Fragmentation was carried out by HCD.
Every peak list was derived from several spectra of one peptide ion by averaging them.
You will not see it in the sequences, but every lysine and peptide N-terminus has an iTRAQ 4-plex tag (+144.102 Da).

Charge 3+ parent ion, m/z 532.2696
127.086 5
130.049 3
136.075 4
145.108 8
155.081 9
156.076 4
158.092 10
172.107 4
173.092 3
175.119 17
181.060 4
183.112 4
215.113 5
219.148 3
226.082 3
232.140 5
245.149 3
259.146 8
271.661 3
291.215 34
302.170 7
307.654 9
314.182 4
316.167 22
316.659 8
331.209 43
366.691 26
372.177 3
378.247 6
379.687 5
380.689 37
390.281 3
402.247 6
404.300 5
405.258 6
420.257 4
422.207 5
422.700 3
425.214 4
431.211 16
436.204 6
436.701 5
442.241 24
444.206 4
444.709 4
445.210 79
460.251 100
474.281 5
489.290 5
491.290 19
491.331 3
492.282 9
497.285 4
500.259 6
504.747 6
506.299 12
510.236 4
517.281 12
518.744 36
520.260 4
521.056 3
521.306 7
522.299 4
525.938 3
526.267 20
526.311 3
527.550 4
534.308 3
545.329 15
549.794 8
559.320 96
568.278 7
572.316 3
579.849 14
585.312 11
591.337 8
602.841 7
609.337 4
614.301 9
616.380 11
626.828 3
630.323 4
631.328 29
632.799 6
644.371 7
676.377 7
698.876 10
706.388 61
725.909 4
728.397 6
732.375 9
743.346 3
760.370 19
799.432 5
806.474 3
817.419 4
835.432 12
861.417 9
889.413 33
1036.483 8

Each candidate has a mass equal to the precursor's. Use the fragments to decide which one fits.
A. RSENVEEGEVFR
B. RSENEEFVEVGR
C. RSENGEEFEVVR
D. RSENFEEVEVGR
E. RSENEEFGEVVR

Result: B, RSENEEFVEVGR. Matched b and y ions: 5 for A, 19 for B, 6 for C, 14 for D and 14 for E.

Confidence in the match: 99%
Assigned peaks:
ion	m/z
cleaved tag	145.108
y1-NH3	158.092
y1	175.119
y2-NH3	215.113
y2	232.140
b3++	259.146
b4-NH3++	307.654
y3-NH3	314.182
b4++	316.167
y3	331.209
b5-NH3++	372.177
b5++	380.689
b6-H2O++	436.204
b6-NH3++	436.701
y4-H2O	442.241
b6++	445.210
y4	460.251
a3	489.290
b3-NH3	500.259
b7-NH3++	510.236
b3	517.281
b7++	518.744
precursor-H2O+++	526.267
y5	559.320
b8++	568.278
b4-NH3	614.301
b4	631.328
b9++	632.799
y6	706.388
a5	732.375
b5-NH3	743.346
b5	760.370
y7-H2O	817.419
y7	835.432
a6	861.417
b6	889.413
b7	1036.483